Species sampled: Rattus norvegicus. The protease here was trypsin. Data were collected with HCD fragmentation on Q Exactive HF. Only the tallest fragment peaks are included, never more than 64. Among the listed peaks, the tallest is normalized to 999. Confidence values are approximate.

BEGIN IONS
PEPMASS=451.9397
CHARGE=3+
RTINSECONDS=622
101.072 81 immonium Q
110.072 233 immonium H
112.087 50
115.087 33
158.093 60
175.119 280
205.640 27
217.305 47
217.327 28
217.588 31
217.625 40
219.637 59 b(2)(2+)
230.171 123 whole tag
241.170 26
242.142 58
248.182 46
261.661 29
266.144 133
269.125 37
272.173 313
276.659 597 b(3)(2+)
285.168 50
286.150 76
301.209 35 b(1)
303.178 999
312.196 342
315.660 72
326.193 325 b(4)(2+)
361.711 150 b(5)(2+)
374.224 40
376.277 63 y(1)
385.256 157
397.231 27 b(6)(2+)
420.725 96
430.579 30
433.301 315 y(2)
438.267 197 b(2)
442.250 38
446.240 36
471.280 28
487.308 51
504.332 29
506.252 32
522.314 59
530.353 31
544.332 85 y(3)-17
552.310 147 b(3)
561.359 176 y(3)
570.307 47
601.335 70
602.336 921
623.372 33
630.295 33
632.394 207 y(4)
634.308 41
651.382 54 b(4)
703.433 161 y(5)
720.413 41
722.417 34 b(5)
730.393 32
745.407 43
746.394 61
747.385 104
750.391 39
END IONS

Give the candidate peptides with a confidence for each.
[+229.1629]-AHNVAAQGK[+229.1629] - almost certain

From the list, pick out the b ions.
b1, b2, b3, b4, b5 and b6.

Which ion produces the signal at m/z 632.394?
Peak m/z 632.394 -> y(4): the last 4 residues (AQGK), charge 1+.

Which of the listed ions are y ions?
y1, y2, y3, y4 and y5.